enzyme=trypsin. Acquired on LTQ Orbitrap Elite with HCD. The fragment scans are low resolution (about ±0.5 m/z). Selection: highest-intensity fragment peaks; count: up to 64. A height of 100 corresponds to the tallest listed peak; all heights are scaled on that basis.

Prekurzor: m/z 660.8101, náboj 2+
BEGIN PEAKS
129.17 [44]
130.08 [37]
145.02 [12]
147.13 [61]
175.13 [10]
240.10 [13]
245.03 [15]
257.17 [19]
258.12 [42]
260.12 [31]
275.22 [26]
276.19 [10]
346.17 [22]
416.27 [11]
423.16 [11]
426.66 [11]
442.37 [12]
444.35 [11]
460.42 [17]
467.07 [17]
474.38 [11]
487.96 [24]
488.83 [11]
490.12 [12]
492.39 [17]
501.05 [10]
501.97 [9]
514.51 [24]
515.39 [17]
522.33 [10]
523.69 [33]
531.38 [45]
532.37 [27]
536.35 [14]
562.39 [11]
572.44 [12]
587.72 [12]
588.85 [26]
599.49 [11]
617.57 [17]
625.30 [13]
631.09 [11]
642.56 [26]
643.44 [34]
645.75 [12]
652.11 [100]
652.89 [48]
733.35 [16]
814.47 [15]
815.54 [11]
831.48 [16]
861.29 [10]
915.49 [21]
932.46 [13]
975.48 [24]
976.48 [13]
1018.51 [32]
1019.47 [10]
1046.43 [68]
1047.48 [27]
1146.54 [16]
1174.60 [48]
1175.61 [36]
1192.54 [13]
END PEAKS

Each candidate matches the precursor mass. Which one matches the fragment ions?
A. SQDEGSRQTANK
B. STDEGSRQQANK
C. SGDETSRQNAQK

C, sequence SGDETSRQNAQK. b and y ions matched to peaks: 7 for A, 11 for B and 22 for C.

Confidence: secure
Assigned peaks:
y1-H2O: 129.17
b2: 145.02
y1: 147.13
y2-H2O: 257.17
b3: 260.12
y2: 275.22
y3: 346.17
y7++: 416.27
y4-H2O: 442.37
y4: 460.42
y8++: 467.07
b5: 490.12
b10++: 523.69
y9++: 531.38
y10++: 588.85
y11++: 617.57
precursor-H2O++: 652.11
b7: 733.35
y7-NH3: 814.47
y7: 831.48
b8: 861.29
y8-NH3: 915.49
y8: 932.46
b9: 975.48
b9 iso1: 976.48
b10: 1046.43
b10 iso1: 1047.48
a11: 1146.54
b11: 1174.60
b11 iso1: 1175.61